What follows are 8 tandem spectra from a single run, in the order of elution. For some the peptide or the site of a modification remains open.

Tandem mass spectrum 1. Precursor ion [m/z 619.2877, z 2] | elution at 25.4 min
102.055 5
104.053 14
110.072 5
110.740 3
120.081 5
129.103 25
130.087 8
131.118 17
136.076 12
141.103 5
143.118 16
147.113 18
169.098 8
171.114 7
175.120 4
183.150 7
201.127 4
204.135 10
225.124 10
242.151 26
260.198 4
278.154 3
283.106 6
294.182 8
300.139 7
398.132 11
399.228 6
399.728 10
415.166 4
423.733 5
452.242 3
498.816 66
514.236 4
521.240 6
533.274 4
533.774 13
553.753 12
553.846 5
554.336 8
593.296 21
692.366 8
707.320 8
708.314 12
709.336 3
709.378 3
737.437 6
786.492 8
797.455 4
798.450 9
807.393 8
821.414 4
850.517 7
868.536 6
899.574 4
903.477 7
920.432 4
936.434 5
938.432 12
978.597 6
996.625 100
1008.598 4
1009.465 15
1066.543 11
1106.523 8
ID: MPAMDVPSDFK, very high, 99%
Mods: none
Elemental formula: C54H84N12O17S2
Stretches of unproven order: P7-D9
Peak identities:
102.055 5 ?
104.053 14 imm. M
110.072 5 ?
110.740 3 ?
120.081 5 imm. F
129.103 25 y1-H2O
130.087 8 y1-NH3
131.118 17 ?
136.076 12 ?
141.103 5 ?
143.118 16 ?
147.113 18 y1
169.098 8 ?
171.114 7 ?
175.120 4 ?
183.150 7 ?
201.127 4 ?
204.135 10 ?
225.124 10 ?
242.151 26 ?
260.198 4 ?
278.154 3 ?
283.106 6 ?
294.182 8 y2
300.139 7 b3
398.132 11 ?
399.228 6 ?
399.728 10 ?
415.166 4 internal PAMD
423.733 5 ?
452.242 3 ?
498.816 66 ?
514.236 4 internal PAMDV
521.240 6 ?
533.274 4 ?
533.774 13 ?
553.753 12 ?
553.846 5 ?
554.336 8 ?
593.296 21 y5
692.366 8 y6
707.320 8 ?
708.314 12 ?
709.336 3 ?
709.378 3 ?
737.437 6 ?
786.492 8 ?
797.455 4 ?
798.450 9 ?
807.393 8 y7
821.414 4 ?
850.517 7 ?
868.536 6 ?
899.574 4 ?
903.477 7 ?
920.432 4 ?
936.434 5 ?
938.432 12 y8
978.597 6 ?
996.625 100 ?
1008.598 4 ?
1009.465 15 y9
1066.543 11 ?
1106.523 8 y10

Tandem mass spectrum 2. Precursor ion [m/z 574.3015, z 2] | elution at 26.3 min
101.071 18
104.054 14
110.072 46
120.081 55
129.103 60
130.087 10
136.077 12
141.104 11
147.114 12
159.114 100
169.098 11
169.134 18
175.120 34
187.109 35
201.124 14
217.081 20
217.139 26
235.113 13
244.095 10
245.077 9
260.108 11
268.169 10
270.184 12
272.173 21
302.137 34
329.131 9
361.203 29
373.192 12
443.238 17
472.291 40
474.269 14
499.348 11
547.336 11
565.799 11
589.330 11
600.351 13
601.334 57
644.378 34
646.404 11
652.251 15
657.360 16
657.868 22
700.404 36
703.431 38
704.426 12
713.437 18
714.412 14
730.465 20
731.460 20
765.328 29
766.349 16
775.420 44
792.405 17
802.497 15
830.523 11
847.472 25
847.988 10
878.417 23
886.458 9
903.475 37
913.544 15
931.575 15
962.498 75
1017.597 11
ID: LMQMAVELGR, high, 90%
Mods: none
Elemental formula: C48H86N14O14S2
Stretches of unproven order: L1-M2, A5-V6, E7-G9
Peak identities:
101.071 18 imm. Q
104.054 14 imm. M
110.072 46 ?
120.081 55 ?
129.103 60 ?
130.087 10 ?
136.077 12 ?
141.104 11 ?
147.114 12 ?
159.114 100 ?
169.098 11 ?
169.134 18 ?
175.120 34 y1
187.109 35 ?
201.124 14 ?
217.081 20 ?
217.139 26 a2
235.113 13 ?
244.095 10 ?
245.077 9 ?
260.108 11 ?
268.169 10 ?
270.184 12 ?
272.173 21 ?
302.137 34 ?
329.131 9 ?
361.203 29 ?
373.192 12 b3
443.238 17 y8-H2O 2+
472.291 40 ?
474.269 14 y4
499.348 11 ?
547.336 11 ?
565.799 11 ?
589.330 11 ?
600.351 13 ?
601.334 57 ?
644.378 34 y6
646.404 11 ?
652.251 15 ?
657.360 16 ?
657.868 22 ?
700.404 36 ?
703.431 38 ?
704.426 12 ?
713.437 18 ?
714.412 14 ?
730.465 20 ?
731.460 20 ?
765.328 29 ?
766.349 16 ?
775.420 44 y7
792.405 17 ?
802.497 15 ?
830.523 11 ?
847.472 25 ?
847.988 10 ?
878.417 23 ?
886.458 9 ?
903.475 37 y8
913.544 15 ?
931.575 15 ?
962.498 75 ?
1017.597 11 ?

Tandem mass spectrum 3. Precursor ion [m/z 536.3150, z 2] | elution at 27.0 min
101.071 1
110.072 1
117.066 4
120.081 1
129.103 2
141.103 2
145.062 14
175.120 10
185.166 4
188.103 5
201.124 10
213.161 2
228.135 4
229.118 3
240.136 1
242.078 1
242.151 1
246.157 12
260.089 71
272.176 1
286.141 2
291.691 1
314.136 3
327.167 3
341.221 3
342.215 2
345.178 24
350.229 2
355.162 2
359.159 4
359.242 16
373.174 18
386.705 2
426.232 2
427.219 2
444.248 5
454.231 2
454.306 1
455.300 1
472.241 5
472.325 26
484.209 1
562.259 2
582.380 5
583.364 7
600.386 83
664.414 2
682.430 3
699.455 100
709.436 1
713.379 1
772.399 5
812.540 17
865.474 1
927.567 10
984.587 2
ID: SGDIVQILAR, very high, 99%
Mods: none
Elemental formula: C46H82N14O15
Stretches of unproven order: none
Peak identities:
101.071 1 imm. Q
110.072 1 ?
117.066 4 a2
120.081 1 ?
129.103 2 ?
141.103 2 ?
145.062 14 b2
175.120 10 y1
185.166 4 internal IV-CO
188.103 5 ?
201.124 10 internal DI-CO
213.161 2 internal IV
228.135 4 internal VQ
229.118 3 internal DI
240.136 1 ?
242.078 1 b3-H2O
242.151 1 internal QI
246.157 12 y2
260.089 71 b3
272.176 1 ?
286.141 2 internal GDI
291.691 1 ?
314.136 3 ?
327.167 3 ?
341.221 3 internal IVQ
342.215 2 y3-NH3
345.178 24 a4
350.229 2 y6 2+
355.162 2 b4-H2O
359.159 4 ?
359.242 16 y3
373.174 18 b4
386.705 2 ?
426.232 2 ?
427.219 2 ?
444.248 5 a5
454.231 2 b5-H2O
454.306 1 internal IVQI
455.300 1 y4-NH3
472.241 5 b5
472.325 26 y4
484.209 1 ?
562.259 2 ?
582.380 5 ?
583.364 7 y5-NH3
600.386 83 y5
664.414 2 ?
682.430 3 y6-NH3
699.455 100 y6
709.436 1 ?
713.379 1 b7
772.399 5 ?
812.540 17 y7
865.474 1 ?
927.567 10 y8
984.587 2 y9

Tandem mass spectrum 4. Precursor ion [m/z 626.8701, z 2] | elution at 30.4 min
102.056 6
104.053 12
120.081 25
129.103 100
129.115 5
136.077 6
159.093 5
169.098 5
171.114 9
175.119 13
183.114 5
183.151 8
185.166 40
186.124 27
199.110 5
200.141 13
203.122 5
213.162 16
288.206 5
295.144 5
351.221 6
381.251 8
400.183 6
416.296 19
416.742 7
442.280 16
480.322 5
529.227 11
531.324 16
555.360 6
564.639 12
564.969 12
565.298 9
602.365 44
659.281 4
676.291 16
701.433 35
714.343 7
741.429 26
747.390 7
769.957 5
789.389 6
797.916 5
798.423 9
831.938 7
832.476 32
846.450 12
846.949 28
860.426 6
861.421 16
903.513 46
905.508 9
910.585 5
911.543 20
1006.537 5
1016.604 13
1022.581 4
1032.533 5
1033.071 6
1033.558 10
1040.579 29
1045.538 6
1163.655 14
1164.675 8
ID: LVEGLGEIPGLR, very high, 99%
Mods: none
Elemental formula: C56H97N15O17
Stretches of unproven order: L1-V2, G4-L5, G6-E7, P9-G10
Peak identities:
102.056 6 imm. E
104.053 12 ?
120.081 25 ?
129.103 100 ?
129.115 5 imm. R
136.077 6 ?
159.093 5 ?
169.098 5 ?
171.114 9 ?
175.119 13 y1
183.114 5 ?
183.151 8 ?
185.166 40 a2
186.124 27 ?
199.110 5 ?
200.141 13 ?
203.122 5 ?
213.162 16 b2
288.206 5 y2
295.144 5 ?
351.221 6 ?
381.251 8 ?
400.183 6 ?
416.296 19 ?
416.742 7 ?
442.280 16 y4
480.322 5 ?
529.227 11 ?
531.324 16 ?
555.360 6 y5
564.639 12 ?
564.969 12 ?
565.298 9 ?
602.365 44 ?
659.281 4 ?
676.291 16 ?
701.433 35 ?
714.343 7 ?
741.429 26 y7
747.390 7 ?
769.957 5 ?
789.389 6 ?
797.916 5 ?
798.423 9 ?
831.938 7 ?
832.476 32 ?
846.450 12 ?
846.949 28 ?
860.426 6 ?
861.421 16 ?
903.513 46 ?
905.508 9 ?
910.585 5 ?
911.543 20 y9
1006.537 5 ?
1016.604 13 ?
1022.581 4 y10-H2O
1032.533 5 ?
1033.071 6 ?
1033.558 10 ?
1040.579 29 y10
1045.538 6 ?
1163.655 14 ?
1164.675 8 ?
Further peaks fit a co-eluting peptide: GKPTNSEFIAMVADKLR (3+, m/z 626.34): b2 186.124, y4 531.324, y5 602.365, y6 701.433, b7 714.343, y7 832.476, y8 903.513, y9 1016.604, b10 1045.538

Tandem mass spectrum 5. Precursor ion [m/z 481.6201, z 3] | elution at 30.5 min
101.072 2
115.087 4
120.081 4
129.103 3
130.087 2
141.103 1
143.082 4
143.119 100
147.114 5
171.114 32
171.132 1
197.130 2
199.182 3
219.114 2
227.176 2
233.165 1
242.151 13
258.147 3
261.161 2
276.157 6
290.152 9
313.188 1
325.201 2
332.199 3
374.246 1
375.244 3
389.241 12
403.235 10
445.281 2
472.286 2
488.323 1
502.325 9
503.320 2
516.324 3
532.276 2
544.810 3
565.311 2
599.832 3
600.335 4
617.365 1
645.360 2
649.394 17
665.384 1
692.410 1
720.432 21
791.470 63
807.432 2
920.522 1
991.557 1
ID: LLQPALDFLREK, high, 90%
Mods: none
Elemental formula: C67H111N17O18
Stretches of unproven order: F8-R10
Peak identities:
101.072 2 imm. Q
115.087 4 ?
120.081 4 imm. F
129.103 3 y1-H2O
130.087 2 y1-NH3
141.103 1 ?
143.082 4 ?
143.119 100 ?
147.114 5 y1
171.114 32 ?
171.132 1 ?
197.130 2 ?
199.182 3 a2
219.114 2 ?
227.176 2 b2
233.165 1 ?
242.151 13 ?
258.147 3 y2-H2O
261.161 2 ?
276.157 6 y2
290.152 9 ?
313.188 1 ?
325.201 2 ?
332.199 3 ?
374.246 1 ?
375.244 3 ?
389.241 12 ?
403.235 10 ?
445.281 2 ?
472.286 2 ?
488.323 1 ?
502.325 9 ?
503.320 2 ?
516.324 3 ?
532.276 2 ?
544.810 3 y9 2+
565.311 2 ?
599.832 3 y10-H2O 2+
600.335 4 y10-NH3 2+
617.365 1 ?
645.360 2 ?
649.394 17 ?
665.384 1 y11 2+
692.410 1 y5
720.432 21 ?
791.470 63 ?
807.432 2 y6
920.522 1 y7
991.557 1 y8
Further peaks fit a co-eluting peptide: GIAAFILEK (2+, m/z 481.29): b2 171.114, b3 242.151, b4 313.188, y3 389.241, y4 502.325, y5 649.394, y6 720.432, y7 791.470

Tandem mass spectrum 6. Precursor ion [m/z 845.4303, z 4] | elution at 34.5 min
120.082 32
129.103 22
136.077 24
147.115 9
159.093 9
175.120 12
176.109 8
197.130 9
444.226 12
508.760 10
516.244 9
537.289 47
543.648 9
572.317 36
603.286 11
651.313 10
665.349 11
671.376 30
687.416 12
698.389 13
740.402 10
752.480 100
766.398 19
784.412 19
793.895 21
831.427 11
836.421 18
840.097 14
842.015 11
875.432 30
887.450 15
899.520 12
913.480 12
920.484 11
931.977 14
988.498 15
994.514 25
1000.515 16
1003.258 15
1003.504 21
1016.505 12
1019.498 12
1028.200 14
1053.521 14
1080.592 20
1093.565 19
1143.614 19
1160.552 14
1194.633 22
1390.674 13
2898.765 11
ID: DKTLNVPDYNLDQLYGATYTVDLTQPAGHR, high, 90%
Mods: none
Elemental formula: C149H228N40O50
Stretches of unproven order: D1-V6, P7-N10, D12-Q13, G16-Y19, D22-L23, P26-H29
Peak identities:
120.082 32 ?
129.103 22 ?
136.077 24 imm. Y
147.115 9 ?
159.093 9 ?
175.120 12 y1
176.109 8 ?
197.130 9 ?
444.226 12 ?
508.760 10 ?
516.244 9 ?
537.289 47 y5
543.648 9 ?
572.317 36 ?
603.286 11 ?
651.313 10 ?
665.349 11 y6
671.376 30 b6
687.416 12 ?
698.389 13 ?
740.402 10 ?
752.480 100 ?
766.398 19 y7
784.412 19 ?
793.895 21 y15 2+
831.427 11 ?
836.421 18 ?
840.097 14 ?
842.015 11 ?
875.432 30 y16 2+
887.450 15 ?
899.520 12 ?
913.480 12 ?
920.484 11 ?
931.977 14 y17 2+
988.498 15 ?
994.514 25 y9
1000.515 16 ?
1003.258 15 ?
1003.504 21 ?
1016.505 12 ?
1019.498 12 ?
1028.200 14 ?
1053.521 14 y19 2+
1080.592 20 ?
1093.565 19 y10
1143.614 19 ?
1160.552 14 b10
1194.633 22 y11
1390.674 13 ?
2898.765 11 ?

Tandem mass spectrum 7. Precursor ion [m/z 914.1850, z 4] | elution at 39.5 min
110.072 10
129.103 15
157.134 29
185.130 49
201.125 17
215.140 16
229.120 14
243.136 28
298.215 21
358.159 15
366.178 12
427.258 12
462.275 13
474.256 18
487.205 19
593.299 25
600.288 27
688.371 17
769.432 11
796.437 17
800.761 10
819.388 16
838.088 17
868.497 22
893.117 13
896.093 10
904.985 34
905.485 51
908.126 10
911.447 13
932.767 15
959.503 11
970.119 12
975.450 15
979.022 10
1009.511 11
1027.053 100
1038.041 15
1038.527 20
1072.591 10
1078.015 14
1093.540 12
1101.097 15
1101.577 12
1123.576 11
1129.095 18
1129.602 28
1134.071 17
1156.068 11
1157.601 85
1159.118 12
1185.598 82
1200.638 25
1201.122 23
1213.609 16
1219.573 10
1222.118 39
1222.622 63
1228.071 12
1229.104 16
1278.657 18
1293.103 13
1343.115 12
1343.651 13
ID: DLEELLQQTEGSGVDVYTHGEM(ox)LPAHYYPAFK, high, 90%
Mods: oxidation on M22
Elemental formula: C164H241N39O54S
Stretches of unproven order: D1-L2, L6-Q8, T9-E10, G11-S12, G13-V14, D15-L23, P24-Y28, P29-K32
Peak identities:
110.072 10 imm. H
129.103 15 y1-H2O
157.134 29 ?
185.130 49 ?
201.125 17 a2
215.140 16 ?
229.120 14 b2
243.136 28 ?
298.215 21 ?
358.159 15 b3
366.178 12 ?
427.258 12 ?
462.275 13 y4
474.256 18 ?
487.205 19 b4
593.299 25 ?
600.288 27 b5
688.371 17 ?
769.432 11 ?
796.437 17 ?
800.761 10 ?
819.388 16 ?
838.088 17 ?
868.497 22 ?
893.117 13 ?
896.093 10 ?
904.985 34 ?
905.485 51 ?
908.126 10 ?
911.447 13 ?
932.767 15 ?
959.503 11 ?
970.119 12 ?
975.450 15 ?
979.022 10 ?
1009.511 11 ?
1027.053 100 ?
1038.041 15 ?
1038.527 20 ?
1072.591 10 ?
1078.015 14 y18 2+
1093.540 12 y9
1101.097 15 ?
1101.577 12 ?
1123.576 11 ?
1129.095 18 ?
1129.602 28 ?
1134.071 17 ?
1156.068 11 y20 2+
1157.601 85 ?
1159.118 12 ?
1185.598 82 ?
1200.638 25 ?
1201.122 23 ?
1213.609 16 ?
1219.573 10 y22-NH3 2+
1222.118 39 ?
1222.622 63 ?
1228.071 12 y22 2+
1229.104 16 ?
1278.657 18 ?
1293.103 13 ?
1343.115 12 y24 2+
1343.651 13 b12
Further peaks fit a co-eluting peptide: ALLEGGFPFPEGLKVPEYPANLPER (3+, m/z 914.16): b2 185.130, b3 298.215, b4 427.258, b7 688.371, y7 796.437, y8 959.503, y10 1185.598

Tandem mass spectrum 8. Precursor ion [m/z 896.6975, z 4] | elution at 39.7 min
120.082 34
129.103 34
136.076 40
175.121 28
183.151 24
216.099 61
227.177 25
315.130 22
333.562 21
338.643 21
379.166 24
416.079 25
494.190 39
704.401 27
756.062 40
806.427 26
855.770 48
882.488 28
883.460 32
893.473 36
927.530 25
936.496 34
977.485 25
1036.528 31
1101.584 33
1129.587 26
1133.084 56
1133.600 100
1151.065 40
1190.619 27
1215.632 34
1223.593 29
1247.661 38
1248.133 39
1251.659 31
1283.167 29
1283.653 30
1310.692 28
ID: TNYDVADQLADIGMEAIHPNASKPLEM(ox)AGINLR, low, 50%; or TNYDVADQLADIGM(ox)EAIHPNASKPLEMAGINLR, very low, 10%
Peak identities, taking the likeliest candidate:
120.082 34 ?
129.103 34 ?
136.076 40 imm. Y
175.121 28 y1
183.151 24 ?
216.099 61 b2
227.177 25 ?
315.130 22 internal ADQ
333.562 21 ?
338.643 21 ?
379.166 24 b3
416.079 25 ?
494.190 39 b4
704.401 27 ?
756.062 40 ?
806.427 26 ?
855.770 48 ?
882.488 28 ?
883.460 32 ?
893.473 36 ?
927.530 25 ?
936.496 34 ?
977.485 25 ?
1036.528 31 ?
1101.584 33 ?
1129.587 26 ?
1133.084 56 y21 2+
1133.600 100 ?
1151.065 40 ?
1190.619 27 ?
1215.632 34 ?
1223.593 29 ?
1247.661 38 ?
1248.133 39 ?
1251.659 31 ?
1283.167 29 ?
1283.653 30 ?
1310.692 28 ?

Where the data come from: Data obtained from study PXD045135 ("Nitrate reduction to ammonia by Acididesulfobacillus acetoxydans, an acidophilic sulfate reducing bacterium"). Source species: Acididesulfobacillus acetoxydans. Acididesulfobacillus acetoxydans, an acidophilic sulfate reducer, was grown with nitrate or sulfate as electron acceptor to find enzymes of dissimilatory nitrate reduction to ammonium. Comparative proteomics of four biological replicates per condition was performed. Sample details: strain: DSM 29876; material: cells; medium: anoxic basal medium with glycerol and yeast extract; time: mid-exponential phase; treatment: nitrate as electron acceptor (20 mM nitrate). Digestion enzyme: trypsin. The mass spectrometer used was Orbitrap Exploris 480, with HCD as the fragmentation method.